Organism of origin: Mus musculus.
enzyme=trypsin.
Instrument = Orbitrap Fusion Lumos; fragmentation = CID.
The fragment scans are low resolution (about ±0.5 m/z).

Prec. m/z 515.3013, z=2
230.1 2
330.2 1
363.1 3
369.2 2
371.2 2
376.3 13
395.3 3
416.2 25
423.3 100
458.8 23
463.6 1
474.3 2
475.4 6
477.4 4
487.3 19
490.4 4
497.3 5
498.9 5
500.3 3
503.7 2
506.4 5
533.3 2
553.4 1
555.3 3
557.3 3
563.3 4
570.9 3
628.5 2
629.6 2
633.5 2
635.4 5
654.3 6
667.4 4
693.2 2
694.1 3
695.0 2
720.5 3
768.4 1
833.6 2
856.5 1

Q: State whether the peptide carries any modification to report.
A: Yes, the peptide carries acetylation on the N-terminus, carbamidomethylation on C5 and a TMT 6/10/11-plex tag on K7.

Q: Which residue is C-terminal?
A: K, lysine.

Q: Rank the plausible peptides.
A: {"[Acetyl]-AAPLC[Carbamidomethyl]VK[TMT6plex]": "99%"}

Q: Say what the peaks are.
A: y(1) = 376.3, b(4) = 395.3, y(5)^2 = 423.3, y(6)^2 = 458.8, y(2) = 475.4, precursor-H2O^2 = 506.4, b(5) = 555.3, y(3) = 635.4, b(6) = 654.3

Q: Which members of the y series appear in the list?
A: y1, y2, y3, y5 and y6.

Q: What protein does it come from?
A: Ubiquitin-related modifier 1 (Urm1, Q9D2P4), residues 2 to 8.